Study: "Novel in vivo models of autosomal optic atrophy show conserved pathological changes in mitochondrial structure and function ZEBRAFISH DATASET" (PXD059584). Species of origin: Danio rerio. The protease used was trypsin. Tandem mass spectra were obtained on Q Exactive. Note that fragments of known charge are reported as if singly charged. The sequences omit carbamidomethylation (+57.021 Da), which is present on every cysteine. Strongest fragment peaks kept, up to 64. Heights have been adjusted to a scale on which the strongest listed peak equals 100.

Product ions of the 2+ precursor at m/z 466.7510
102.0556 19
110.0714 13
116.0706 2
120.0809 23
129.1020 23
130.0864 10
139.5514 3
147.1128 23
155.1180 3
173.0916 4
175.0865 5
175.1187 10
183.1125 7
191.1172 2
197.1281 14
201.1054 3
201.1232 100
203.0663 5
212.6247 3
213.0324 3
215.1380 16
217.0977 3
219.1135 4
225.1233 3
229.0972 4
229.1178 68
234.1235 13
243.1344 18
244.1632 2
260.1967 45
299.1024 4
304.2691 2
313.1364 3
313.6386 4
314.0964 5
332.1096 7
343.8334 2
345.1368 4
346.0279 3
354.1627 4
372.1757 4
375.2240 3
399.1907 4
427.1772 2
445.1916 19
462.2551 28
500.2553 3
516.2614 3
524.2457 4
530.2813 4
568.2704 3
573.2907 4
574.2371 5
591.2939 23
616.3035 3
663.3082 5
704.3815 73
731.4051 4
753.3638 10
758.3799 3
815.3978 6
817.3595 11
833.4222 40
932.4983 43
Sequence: VELESDIK (99%)
Error: +1.3 ppm | Explained intensity: 73% | Species: Danio rerio | Order not fixed by the main ion series: none
Fragment annotation: 102.0556 (Imm-E), 129.1020 (y1-H2O), 130.0864 (y1-NH3), 147.1128 (y1), 201.1232 (a2), 203.0663 (SD internal), 215.1380 (EL-CO internal), 225.1233 (EL-H2O internal), 229.1178 (b2), 243.1344 (EL internal), 260.1967 (y2), 314.0964 (ESD-H2O internal), 332.1096 (ESD internal), 354.1627 (ELE-H2O internal), 372.1757 (ELE internal), 375.2240 (y3), 445.1916 (LESD internal), 462.2551 (y4), 573.2907 (y5-H2O), 591.2939 (y5), 704.3815 (y6), 833.4222 (y7), 932.4983 (prec)